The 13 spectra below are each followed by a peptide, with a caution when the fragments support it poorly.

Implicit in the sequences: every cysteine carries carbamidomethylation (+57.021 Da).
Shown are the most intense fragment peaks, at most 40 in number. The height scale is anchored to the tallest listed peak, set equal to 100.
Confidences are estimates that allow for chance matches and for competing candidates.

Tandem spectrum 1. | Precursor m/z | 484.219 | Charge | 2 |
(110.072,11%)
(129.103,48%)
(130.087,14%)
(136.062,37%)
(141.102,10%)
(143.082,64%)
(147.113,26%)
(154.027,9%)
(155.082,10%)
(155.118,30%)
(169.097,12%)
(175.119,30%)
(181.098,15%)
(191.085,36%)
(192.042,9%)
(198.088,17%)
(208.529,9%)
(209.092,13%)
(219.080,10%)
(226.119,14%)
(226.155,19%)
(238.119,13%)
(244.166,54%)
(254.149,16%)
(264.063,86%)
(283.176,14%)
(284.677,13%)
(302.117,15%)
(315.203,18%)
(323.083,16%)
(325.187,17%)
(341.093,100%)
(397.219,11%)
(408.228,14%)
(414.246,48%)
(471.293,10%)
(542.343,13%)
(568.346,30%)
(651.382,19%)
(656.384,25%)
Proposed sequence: SMT[Phospho]PGVAPK (prob. 98%)
What each peak is:
129.103	y(1)-H2O
130.087	y(1)-NH3
147.113	y(1)
191.085	a(2)
219.080	b(2)
226.155	y(2)-H2O
244.166	y(2)
254.149	int. PGV
284.677	y(6)++
302.117	b(3)-H3PO4
315.203	y(3)
325.187	int. PGVA
471.293	y(5)
568.346	y(6)
651.382	y(7)-H3PO4

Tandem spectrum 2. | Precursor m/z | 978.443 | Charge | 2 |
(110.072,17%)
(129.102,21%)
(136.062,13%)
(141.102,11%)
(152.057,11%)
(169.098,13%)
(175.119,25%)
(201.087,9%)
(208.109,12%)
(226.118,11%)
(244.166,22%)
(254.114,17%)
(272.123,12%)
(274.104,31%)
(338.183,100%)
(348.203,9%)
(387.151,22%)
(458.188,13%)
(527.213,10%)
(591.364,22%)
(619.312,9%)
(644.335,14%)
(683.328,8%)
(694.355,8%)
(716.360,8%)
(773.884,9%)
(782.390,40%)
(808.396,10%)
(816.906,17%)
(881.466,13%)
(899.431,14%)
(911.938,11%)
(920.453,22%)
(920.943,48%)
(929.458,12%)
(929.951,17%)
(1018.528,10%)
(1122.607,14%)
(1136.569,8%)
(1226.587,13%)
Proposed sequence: QPS[Phospho]PGPGPGPGSGPRPDYR (prob. 55%); else QPSPGPGPGPGS[Phospho]GPRPDYR (prob. 5%)
Too few site-determining ions to place the modification firmly.
What each peak is, assuming the first:
175.119	y(1)
208.109	b(2)-H2O
226.118	b(2)
338.183	y(2)
619.312	y(12)-H2O++
773.884	y(16)-NH3++
782.390	y(16)++
816.906	y(17)-H3PO4++
929.458	prec-H3PO4++

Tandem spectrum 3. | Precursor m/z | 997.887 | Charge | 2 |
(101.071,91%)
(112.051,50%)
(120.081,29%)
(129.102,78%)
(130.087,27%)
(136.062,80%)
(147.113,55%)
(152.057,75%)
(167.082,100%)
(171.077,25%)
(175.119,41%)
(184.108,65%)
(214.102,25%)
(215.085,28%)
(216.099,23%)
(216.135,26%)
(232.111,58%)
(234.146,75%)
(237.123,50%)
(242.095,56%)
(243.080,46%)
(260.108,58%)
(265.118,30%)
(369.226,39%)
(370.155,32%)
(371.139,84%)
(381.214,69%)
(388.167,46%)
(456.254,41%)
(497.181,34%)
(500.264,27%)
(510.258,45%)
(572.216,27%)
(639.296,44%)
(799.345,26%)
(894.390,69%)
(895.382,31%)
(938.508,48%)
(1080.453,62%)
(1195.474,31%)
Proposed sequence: QMQSGGLDGEGS[Phospho]EEEFSK (prob. 99%)
What each peak is:
101.071	a(1)
120.081	immonium F
129.102	y(1)-H2O
130.087	y(1)-NH3
147.113	y(1)
216.099	int. QS
216.135	y(2)-H2O
232.111	a(2)
234.146	y(2)
242.095	b(2)-H2O
243.080	b(2)-NH3
260.108	b(2)
370.155	b(3)-H2O
371.139	b(3)-NH3
381.214	y(3)
388.167	b(3)
510.258	y(4)
572.216	b(6)-NH3
639.296	y(5)
799.345	b(8)-H2O
894.390	y(8)-H3PO4
1080.453	y(10)-H3PO4
1195.474	y(11)-H3PO4

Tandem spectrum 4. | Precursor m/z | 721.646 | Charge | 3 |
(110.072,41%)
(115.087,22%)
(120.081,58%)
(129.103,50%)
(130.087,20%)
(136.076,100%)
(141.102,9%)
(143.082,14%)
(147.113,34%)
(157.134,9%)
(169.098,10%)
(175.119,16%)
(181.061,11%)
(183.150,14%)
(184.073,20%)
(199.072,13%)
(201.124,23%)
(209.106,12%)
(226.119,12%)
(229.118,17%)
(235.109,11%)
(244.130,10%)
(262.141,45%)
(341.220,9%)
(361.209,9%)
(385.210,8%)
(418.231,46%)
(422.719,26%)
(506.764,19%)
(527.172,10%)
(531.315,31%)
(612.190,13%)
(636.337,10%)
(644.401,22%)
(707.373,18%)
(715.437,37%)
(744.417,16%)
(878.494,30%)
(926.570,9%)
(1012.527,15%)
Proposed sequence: [Acetyl]-SS[Phospho]SSGDEGDLDLYAILGVDK (prob. 35%); else [Acetyl]-SSSS[Phospho]GDEGDLDLYAILGVDK (prob. 20%); else [Acetyl]-S[Phospho]SSSGDEGDLDLYAILGVDK (prob. 20%); else [Acetyl]-SSS[Phospho]SGDEGDLDLYAILGVDK (prob. 15%)
Too few site-determining ions to place the modification firmly.
What each peak is, assuming the first:
129.103	y(1)-H2O
130.087	y(1)-NH3
136.076	immonium Y
147.113	y(1)
199.072	b(2)-H3PO4
201.124	int. DL-CO
229.118	int. DL
235.109	int. YA
244.130	y(2)-H2O
262.141	y(2)
361.209	y(3)
385.210	int. LGVD
418.231	y(4)
531.315	y(5)
644.401	y(6)
715.437	y(7)
878.494	y(8)

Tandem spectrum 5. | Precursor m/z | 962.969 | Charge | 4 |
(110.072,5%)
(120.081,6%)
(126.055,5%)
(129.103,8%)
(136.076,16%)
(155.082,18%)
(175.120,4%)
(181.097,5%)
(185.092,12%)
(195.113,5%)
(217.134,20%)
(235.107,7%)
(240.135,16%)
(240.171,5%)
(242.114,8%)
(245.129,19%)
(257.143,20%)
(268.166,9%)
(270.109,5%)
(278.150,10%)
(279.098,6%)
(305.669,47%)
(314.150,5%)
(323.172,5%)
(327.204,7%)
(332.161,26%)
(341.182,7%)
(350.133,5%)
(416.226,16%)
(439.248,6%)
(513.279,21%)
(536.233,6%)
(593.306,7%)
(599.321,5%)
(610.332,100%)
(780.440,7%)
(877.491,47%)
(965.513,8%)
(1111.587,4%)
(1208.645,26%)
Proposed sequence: EKT[Phospho]PPPEDAAVNPLHQTLAYDATTPFSPGLPPPSGR (prob. 60%); else EKTPPPEDAAVNPLHQTLAYDATT[Phospho]PFSPGLPPPSGR (prob. 15%); else EKTPPPEDAAVNPLHQTLAYDAT[Phospho]TPFSPGLPPPSGR (prob. 5%)
Too few site-determining ions to place the modification firmly.
What each peak is, assuming the first:
110.072	immonium H
120.081	immonium F
136.076	immonium Y
155.082	int. PG
175.120	y(1)
185.092	int. SP
195.113	int. PP
217.134	int. PF-CO
235.107	int. AY
240.135	b(2)-H2O
242.114	int. SPG
245.129	int. PF
257.143	y(5)++
268.166	int. PGL
279.098	int. YD
305.669	y(6)++
314.150	int. PFS-H2O
332.161	int. PFS
341.182	b(3)-H3PO4
350.133	int. AYD
416.226	y(4)
439.248	y(9)++
513.279	y(5)
536.233	int. PPPED
593.306	y(6)-NH3
599.321	int. PFSPGL
610.332	y(6)
780.440	y(8)
877.491	y(9)
1111.587	y(11)
1208.645	y(12)

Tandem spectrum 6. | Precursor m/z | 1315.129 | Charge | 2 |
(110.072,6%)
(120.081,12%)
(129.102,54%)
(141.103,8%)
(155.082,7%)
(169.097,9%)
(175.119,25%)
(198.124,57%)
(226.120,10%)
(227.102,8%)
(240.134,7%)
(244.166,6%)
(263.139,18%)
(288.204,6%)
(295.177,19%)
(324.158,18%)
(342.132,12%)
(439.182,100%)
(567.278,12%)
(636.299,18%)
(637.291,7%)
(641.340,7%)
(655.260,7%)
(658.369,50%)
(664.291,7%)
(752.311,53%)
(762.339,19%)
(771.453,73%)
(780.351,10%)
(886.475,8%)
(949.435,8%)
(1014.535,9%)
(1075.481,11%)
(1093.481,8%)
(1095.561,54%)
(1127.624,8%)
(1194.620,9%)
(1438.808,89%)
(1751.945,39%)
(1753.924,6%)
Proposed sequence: GSS[Phospho]KPPEDPTDPTLLQDIPSWLR (prob. 60%); else GS[Phospho]SKPPEDPTDPTLLQDIPSWLR (prob. 25%)
Too few site-determining ions to place the modification firmly.
What each peak is, assuming the first:
175.119	y(1)
227.102	int. PE
288.204	y(2)
324.158	int. PPE
342.132	int. PED
439.182	int. PPED
641.340	y(5)-NH3
655.260	int. PEDPTD
658.369	y(5)
771.453	y(6)
780.351	b(8)-H3PO4
886.475	y(7)
1014.535	y(8)
1093.481	b(11)-H3PO4
1095.561	y(19)++
1127.624	y(9)
1438.808	y(12)
1751.945	y(15)

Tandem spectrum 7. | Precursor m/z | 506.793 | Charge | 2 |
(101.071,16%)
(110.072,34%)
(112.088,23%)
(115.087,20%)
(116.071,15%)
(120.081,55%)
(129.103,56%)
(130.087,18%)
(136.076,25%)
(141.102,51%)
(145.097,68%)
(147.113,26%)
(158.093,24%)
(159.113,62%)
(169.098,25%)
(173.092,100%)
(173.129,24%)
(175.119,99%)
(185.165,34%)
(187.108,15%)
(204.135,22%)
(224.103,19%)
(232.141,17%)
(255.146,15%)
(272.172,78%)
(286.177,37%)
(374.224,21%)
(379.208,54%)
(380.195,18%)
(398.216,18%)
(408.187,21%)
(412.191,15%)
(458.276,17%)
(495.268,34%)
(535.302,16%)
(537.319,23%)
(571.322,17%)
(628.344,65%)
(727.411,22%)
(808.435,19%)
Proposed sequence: TALVGPNGVGK (prob. 99%)
What each peak is:
129.103	y(1)-H2O
130.087	y(1)-NH3
145.097	a(2)
147.113	y(1)
173.092	b(2)
187.108	y(2)-NH3
204.135	y(2)
286.177	b(3)
571.322	y(6)
628.344	y(7)
727.411	y(8)

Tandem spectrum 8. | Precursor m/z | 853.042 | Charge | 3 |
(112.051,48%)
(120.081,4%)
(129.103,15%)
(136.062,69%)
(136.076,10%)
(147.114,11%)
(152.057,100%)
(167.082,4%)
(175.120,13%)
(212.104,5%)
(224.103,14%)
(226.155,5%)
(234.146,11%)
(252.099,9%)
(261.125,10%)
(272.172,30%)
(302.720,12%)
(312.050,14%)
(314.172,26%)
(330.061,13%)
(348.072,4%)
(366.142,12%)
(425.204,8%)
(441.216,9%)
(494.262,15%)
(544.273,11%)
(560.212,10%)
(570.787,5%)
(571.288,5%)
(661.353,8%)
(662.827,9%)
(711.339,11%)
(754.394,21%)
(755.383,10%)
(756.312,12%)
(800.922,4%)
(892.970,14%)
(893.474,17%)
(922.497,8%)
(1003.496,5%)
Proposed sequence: [Gln->pyro-Glu]-QS[Phospho]ANQT[Phospho]PSNQGPGPKPAPIGPAGDK (prob. 90%)
What each peak is:
129.103	y(1)-H2O
147.114	y(1)
252.099	b(3)-H3PO4
366.142	b(4)-H3PO4
544.273	y(6)
800.922	y(17)++
892.970	y(19)++
893.474	y(19)++ isotope
922.497	y(10)

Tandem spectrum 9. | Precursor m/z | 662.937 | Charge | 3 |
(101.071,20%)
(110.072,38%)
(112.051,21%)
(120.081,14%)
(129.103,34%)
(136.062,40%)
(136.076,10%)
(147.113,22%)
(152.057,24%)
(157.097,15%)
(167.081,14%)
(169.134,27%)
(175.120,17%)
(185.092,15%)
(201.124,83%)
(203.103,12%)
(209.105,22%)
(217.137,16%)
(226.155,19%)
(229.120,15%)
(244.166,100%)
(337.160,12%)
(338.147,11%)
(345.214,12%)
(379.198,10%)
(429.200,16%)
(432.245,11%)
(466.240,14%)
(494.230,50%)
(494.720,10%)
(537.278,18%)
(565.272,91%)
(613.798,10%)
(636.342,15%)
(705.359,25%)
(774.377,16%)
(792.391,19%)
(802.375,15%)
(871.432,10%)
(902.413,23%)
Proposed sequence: DIQHAPGS[Phospho]NPSS[Phospho]GFSTPK (prob. 70%); else DIQHAPGS[Phospho]NPS[Phospho]SGFSTPK (prob. 25%)
Too few site-determining ions to place the modification firmly.
What each peak is, assuming the first:
101.071	immonium Q
110.072	immonium H
120.081	immonium F
129.103	y(1)-H2O
147.113	y(1)
157.097	int. PS-CO
167.081	int. PS-H2O
185.092	int. PS
201.124	a(2)
209.105	int. HA
226.155	y(2)-H2O
229.120	b(2)
244.166	y(2)
337.160	int. QHA
345.214	y(3)
432.245	y(4)
466.240	a(4)
494.230	b(4)
537.278	a(5)
565.272	b(5)
636.342	y(6)
705.359	y(7)-H3PO4
792.391	y(8)-H3PO4
902.413	b(9)-H3PO4

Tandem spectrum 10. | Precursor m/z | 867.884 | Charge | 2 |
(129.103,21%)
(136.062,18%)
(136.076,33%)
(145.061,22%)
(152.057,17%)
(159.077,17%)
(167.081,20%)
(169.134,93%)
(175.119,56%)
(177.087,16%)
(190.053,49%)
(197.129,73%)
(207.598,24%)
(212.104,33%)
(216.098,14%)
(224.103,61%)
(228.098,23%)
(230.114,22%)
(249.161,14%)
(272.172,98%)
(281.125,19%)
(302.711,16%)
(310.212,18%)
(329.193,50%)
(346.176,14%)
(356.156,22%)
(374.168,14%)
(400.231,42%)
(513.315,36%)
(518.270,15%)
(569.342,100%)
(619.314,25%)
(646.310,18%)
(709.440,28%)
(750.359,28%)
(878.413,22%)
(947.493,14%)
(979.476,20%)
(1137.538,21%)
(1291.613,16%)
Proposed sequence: LYS[Phospho]PGGTTQMTSQQR (prob. 98%)
What each peak is:
136.076	immonium Y
175.119	y(1)
212.104	int. PGG
216.098	int. GGT
249.161	a(2)
346.176	b(3)-H3PO4
518.270	y(4)
619.314	y(5)
646.310	y(12)++
750.359	y(6)
878.413	y(7)
979.476	y(8)
1137.538	y(10)
1291.613	y(12)

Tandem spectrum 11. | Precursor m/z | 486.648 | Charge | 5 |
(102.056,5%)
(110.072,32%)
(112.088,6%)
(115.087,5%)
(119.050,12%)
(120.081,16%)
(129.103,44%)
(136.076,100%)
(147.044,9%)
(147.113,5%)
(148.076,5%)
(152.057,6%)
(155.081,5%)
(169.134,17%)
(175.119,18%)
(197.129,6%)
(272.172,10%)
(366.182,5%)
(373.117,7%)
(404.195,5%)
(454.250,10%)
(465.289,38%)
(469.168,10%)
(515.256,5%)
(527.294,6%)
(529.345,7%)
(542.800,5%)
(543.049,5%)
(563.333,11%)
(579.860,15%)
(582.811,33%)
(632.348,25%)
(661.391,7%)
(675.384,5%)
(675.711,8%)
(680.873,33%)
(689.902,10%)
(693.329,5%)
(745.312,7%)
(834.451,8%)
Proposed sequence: YGSERPPS[Phospho]PGYTKPIRPPPPR (prob. 65%); else YGS[Phospho]ERPPSPGYTKPIRPPPPR (prob. 15%)
Too few site-determining ions to place the modification firmly.
What each peak is, assuming the first:
102.056	immonium E
112.088	immonium R-NH3
136.076	immonium Y
175.119	y(1)
272.172	y(2)
465.289	y(8)++
563.333	y(5)
579.860	y(10)++
661.391	y(11)++
689.902	y(12)++

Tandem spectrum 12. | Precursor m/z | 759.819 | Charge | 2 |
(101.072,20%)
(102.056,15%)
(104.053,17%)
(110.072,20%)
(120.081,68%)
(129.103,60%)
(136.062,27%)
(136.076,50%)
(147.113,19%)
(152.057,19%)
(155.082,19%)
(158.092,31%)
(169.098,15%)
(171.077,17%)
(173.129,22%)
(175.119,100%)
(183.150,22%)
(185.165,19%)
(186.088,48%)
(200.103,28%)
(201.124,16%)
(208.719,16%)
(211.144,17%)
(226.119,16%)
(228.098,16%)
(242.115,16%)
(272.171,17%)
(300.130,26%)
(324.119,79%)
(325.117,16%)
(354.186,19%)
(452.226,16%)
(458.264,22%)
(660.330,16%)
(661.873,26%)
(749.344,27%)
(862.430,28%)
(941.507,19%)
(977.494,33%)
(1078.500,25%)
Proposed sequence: TS[Phospho]TATDLCEVWR (prob. 60%); else TST[Phospho]ATDLCEVWR (prob. 15%); else T[Phospho]STATDLCEVWR (prob. 15%)
Too few site-determining ions to place the modification firmly.
What each peak is, assuming the first:
102.056	immonium E
158.092	y(1)-NH3
171.077	b(2)-H3PO4
175.119	y(1)
749.344	y(5)
862.430	y(6)
1078.500	y(8)

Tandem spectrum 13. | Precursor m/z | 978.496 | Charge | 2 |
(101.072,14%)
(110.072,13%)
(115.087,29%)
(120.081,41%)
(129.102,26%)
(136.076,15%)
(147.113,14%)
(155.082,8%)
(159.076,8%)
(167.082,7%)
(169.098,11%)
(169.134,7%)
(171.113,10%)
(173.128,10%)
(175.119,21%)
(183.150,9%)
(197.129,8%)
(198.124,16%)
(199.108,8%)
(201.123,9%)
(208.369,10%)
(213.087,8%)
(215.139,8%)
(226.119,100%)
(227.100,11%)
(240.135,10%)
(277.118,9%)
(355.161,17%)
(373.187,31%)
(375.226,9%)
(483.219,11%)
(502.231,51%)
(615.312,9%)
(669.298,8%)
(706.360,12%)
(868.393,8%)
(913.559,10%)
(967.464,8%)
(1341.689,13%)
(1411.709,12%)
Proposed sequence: PQFEIPEQQWAQVVEK (prob. 90%)
What each peak is:
101.072	immonium Q
120.081	immonium F
129.102	y(1)-H2O
147.113	y(1)
198.124	a(2)
226.119	b(2)
277.118	int. FE
355.161	int. PEQ
373.187	b(3)
375.226	y(3)
483.219	int. PEQQ
502.231	b(4)
615.312	b(5)
669.298	int. PEQQW
1341.689	y(11)

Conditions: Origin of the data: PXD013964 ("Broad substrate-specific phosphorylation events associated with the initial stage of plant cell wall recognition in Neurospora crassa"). Sample source (organism): Neurospora crassa. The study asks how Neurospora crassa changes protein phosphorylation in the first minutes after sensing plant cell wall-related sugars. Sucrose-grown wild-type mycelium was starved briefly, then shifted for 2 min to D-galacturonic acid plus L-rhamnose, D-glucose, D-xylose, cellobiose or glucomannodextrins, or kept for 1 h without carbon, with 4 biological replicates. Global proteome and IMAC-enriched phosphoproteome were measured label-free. Digestion enzyme: trypsin. MS/MS acquired on Q Exactive.